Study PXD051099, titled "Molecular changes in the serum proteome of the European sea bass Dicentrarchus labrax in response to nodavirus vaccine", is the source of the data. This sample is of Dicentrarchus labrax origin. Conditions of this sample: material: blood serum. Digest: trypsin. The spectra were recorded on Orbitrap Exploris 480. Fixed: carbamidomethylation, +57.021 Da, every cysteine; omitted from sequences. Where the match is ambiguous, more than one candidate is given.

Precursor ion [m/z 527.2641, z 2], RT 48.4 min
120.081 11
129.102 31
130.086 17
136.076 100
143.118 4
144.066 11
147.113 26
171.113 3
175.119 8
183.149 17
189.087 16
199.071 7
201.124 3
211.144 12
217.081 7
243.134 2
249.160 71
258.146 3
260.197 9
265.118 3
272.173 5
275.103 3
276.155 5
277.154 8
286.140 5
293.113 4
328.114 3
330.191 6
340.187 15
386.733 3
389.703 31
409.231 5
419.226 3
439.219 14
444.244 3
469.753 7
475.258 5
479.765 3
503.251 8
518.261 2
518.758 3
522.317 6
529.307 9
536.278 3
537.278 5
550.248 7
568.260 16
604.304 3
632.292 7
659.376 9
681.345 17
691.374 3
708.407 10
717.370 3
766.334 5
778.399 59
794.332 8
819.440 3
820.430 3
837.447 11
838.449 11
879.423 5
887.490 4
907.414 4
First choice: DTEYRELK
Confidence: 98%
PTMs: none
Molecular formula: C45H72N12O17
Intensity explained: 41%
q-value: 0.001
Source protein: Apolipoprotein A-I (LOC127362115, A0A8P4GDQ8)
Protein positions: 56-63
Neutral mass: 1052.514 Da
Cleavage: one end was not made by the enzyme
Explained peaks:
| m/z | ion |
|---|---|
| 129.102 | y1-H2O |
| 130.086 | y1-NH3 |
| 136.076 | imm Y |
| 147.113 | y1 |
| 189.087 | a2 |
| 199.071 | b2-H2O |
| 217.081 | b2 |
| 260.197 | y2 |
| 328.114 | b3-H2O |
| 419.226 | y6²⁺ |
| 469.753 | y7²⁺ |
| 518.261 | precursor-H2O²⁺ |
| 518.758 | precursor-H2O²⁺ iso1 |
| 691.374 | y5-NH3 |
| 708.407 | y5 |
| 766.334 | a6 |
| 794.332 | b6 |
| 819.440 | y6-H2O |
| 837.447 | y6 |
| 838.449 | y6 iso1 |
| 879.423 | a7 |
| 907.414 | b7 |